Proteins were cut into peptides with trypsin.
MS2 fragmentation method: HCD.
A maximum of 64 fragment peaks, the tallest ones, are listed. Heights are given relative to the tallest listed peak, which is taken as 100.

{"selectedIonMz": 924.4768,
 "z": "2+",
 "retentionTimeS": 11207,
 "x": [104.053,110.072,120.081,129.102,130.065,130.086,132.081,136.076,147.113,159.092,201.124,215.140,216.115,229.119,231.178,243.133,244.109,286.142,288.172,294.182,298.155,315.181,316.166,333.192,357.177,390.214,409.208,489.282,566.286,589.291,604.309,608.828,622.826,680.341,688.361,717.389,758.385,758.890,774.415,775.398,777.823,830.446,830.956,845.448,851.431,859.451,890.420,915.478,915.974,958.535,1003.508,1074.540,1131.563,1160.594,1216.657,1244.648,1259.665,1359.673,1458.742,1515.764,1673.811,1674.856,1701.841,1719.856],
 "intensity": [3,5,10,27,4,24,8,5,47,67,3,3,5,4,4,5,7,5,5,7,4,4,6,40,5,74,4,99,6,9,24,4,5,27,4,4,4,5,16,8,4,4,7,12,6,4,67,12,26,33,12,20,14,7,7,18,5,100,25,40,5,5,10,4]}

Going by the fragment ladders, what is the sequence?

Since the precursor at m/z 924.4768 has charge 2+, its neutral mass is 1846.939 Da.

y series, read from the C-terminus, starting from water plus a proton (19.018):
y1 147.113: +128.095 = K
y2 333.192: +186.079 = W
y3 390.214: +57.022 = G
y4 489.282: +99.068 = V
y5 604.309: +115.027 = D
y6 717.389: +113.080 = L/I
y7 774.415: +57.026 = G
y8 845.448: +71.033 = A
y9 958.535: +113.087 = L/I
y11 1160.594: +202.059 = a gap (could be A + M, or D + S, in either order)
y12 1259.665: +99.071 = V
From the final y ion to the whole peptide (MH+): 588.28 = a gap of unknown composition

b ladder as read from the N-terminus, with a proton (1.007) as the base:
b ion 589.291: +588.284 = a gap of unknown composition
b ion 688.361: +99.070 = V
b ion 775.398: +87.037 = S
b ion 890.420: +115.022 = D
b ion 1003.508: +113.088 = L/I
b ion 1074.540: +71.032 = A
b ion 1131.563: +57.023 = G
b ion 1244.648: +113.085 = L/I
b ion 1359.673: +115.025 = D
b ion 1458.742: +99.069 = V
b ion 1515.764: +57.022 = G
b ion 1701.841: +186.077 = W
Delta (MH+ - H2O - last b): 128.09 = K

These steps get as far as (588.284 Da)VSDLAGLDVGWK, leaving the gaps open. L stands for leucine or isoleucine, which have the same mass.

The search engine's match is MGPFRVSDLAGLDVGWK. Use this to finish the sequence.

Gap 588.284 -> MGPFR (588.284)
Total: 1846.940 Da calculated, 1846.939 Da from the precursor.

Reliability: 0.99
Ions assigned: b13 at 1359.673, y4 at 489.282, y3 at 390.214, imm. W at 159.092, b8 at 890.420, y1 at 147.113, b15 at 1515.764, y2 at 333.192, y9 at 958.535, y1-H2O at 129.102, b13(2+) at 680.341, precursor-H2O(2+)+i at 915.974, b14 at 1458.742, y1-NH3 at 130.086, y5 at 604.309, b10 at 1074.540, b12 at 1244.648, y7 at 774.415, b11 at 1131.563, precursor-H2O(2+) at 915.478, b9 at 1003.508, y8 at 845.448, imm. F at 120.081, b16 at 1701.841, b5 at 589.291, b7 at 775.398, internal GW at 244.109, a12 at 1216.657, y11 at 1160.594, b11(2+) at 566.286, b16(2+) at 851.431, y2-NH3 at 316.166, b15(2+)+i at 758.890, b12(2+) at 622.826, internal DLAG at 357.177, internal GLD at 286.142, internal GW-CO at 216.115, y12 at 1259.665, internal DL at 229.119, b15(2+) at 758.385, b6 at 688.361, y2-H2O at 315.181, y6 at 717.389, y15(2+) at 830.446, internal DL-CO at 201.124, imm. M at 104.053